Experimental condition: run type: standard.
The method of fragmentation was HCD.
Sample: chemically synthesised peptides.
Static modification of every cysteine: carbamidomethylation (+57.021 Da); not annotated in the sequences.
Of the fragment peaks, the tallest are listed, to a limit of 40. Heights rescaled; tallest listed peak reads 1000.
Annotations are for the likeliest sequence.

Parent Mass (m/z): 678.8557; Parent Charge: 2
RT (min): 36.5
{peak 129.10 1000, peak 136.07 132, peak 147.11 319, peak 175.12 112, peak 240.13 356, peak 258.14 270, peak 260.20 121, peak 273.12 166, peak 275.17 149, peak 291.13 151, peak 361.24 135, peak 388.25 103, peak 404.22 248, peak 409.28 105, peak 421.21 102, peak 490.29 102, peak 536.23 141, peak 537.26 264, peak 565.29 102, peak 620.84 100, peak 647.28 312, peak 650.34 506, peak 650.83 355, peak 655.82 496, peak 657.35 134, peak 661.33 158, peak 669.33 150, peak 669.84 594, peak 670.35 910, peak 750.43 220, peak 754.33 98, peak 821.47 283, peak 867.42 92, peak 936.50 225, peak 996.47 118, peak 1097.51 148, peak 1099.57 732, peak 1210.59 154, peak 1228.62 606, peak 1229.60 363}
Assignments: y1 (147.11), y2 (260.20), y3 (361.24), y4 (490.29), y6 (750.43), y7 (821.47), y8 (936.50), y9 (1099.57), y10 (1228.62), b2 (258.14), b3 (421.21), b4 (536.23), b6 (754.33), b7 (867.42), b8 (996.47), b9 (1097.51), b10 (1210.59), y1-H2O (129.10), b2-H2O (240.13), prec-H2O²⁺ (669.84), prec-NH3²⁺ (670.35), Imm-Y (136.07)
Top hit: KEYDAFIETIK
Assignment confidence: near certain
Modifications: none | Precursor error: -0.3 ppm | Cleavages seen: 10 of 10 | Observed mass: 1355.697 Da